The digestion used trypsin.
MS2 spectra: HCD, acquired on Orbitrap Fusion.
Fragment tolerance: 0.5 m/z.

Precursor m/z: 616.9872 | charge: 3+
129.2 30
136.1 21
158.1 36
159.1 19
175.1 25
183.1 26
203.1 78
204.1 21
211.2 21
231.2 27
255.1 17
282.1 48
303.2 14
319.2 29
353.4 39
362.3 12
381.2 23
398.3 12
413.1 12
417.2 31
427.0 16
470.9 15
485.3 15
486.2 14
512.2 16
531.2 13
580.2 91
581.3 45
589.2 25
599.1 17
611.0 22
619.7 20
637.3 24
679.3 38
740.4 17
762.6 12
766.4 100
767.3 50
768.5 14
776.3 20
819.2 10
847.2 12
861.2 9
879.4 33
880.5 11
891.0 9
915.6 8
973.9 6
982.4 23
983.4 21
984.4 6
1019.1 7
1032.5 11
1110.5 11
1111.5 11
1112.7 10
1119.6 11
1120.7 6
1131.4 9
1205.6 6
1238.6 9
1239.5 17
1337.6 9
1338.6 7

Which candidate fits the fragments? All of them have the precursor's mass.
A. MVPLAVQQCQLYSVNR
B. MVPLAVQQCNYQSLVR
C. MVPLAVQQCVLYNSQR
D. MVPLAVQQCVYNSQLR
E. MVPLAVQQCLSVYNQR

E. Matched b and y fragment ions: 11 for A, 10 for B, 11 for C, 10 for D and 15 for E.

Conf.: 0.99
Assignments: immonium Y 136.1; y_1-NH3 158.1; y_1 175.1; a_2 203.1; b_2 231.2; y_2 303.2; y_3 417.2; b_5 512.2; y_4 580.2; y_4 iso1 581.3; y_10++ 619.7; y_5 679.3; y_6 766.4; y_6 iso1 767.3; y_7 879.4; y_7 iso1 880.5; y_8 982.4; y_9 1110.5; y_10 1238.6; y_11 1337.6; y_11 iso1 1338.6